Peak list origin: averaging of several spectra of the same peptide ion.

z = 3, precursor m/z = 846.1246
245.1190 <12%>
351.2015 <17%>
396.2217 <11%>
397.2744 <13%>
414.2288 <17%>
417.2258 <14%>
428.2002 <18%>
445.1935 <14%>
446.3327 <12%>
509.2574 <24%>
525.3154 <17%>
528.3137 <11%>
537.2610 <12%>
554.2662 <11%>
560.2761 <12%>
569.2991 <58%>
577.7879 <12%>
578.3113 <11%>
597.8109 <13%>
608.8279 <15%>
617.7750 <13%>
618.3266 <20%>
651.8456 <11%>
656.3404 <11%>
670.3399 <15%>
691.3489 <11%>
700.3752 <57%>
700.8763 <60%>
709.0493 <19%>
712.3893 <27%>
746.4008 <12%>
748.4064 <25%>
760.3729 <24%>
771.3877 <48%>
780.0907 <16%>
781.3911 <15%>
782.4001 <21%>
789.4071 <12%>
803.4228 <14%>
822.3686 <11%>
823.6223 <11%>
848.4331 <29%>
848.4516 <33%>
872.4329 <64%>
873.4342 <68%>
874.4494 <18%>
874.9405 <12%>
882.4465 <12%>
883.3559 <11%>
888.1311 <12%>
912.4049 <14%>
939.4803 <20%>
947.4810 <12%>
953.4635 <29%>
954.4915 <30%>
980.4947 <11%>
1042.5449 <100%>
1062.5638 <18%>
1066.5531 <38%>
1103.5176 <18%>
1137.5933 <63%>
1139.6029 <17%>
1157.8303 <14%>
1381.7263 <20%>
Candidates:
#1 GAATLVMHTALAPFLGLTTSHEAVK	high
Modified residues: none | Intensity explained: 54% | Bond coverage: 13 of 24 | Order not shown by the fragments: G1-A2, A3-L5, V6-H8, G16-L17, S20-K25
Annotated peaks:
670.3399: y6
771.3877: y7 +T
872.4329: y8 +T
1042.5449: y10 +GL
578.3113: y11^2+ +L
651.8456: y12^2+ +F
700.3752: y13^2+ +P
803.4228: y23^3+
414.2288: b5
781.3911: b8 +VMH
882.4465: b9 +T
953.4635: b10 +A
1066.5531: b11 +L
1137.5933: b12 +A
569.2991: b12^2+
1381.7263: b14 +PF
691.3489: b14^2+
428.2002: y8-NH3^2+
396.2217: b5-H2O
608.8279: b13-H2O^2+
528.3137: int. PFLGL
700.8763: y13^2+ isotope
873.4342: y8 isotope
874.4494: y8 2nd isotope

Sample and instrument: This one is from Zea mays. Ion dissociation was performed by CID.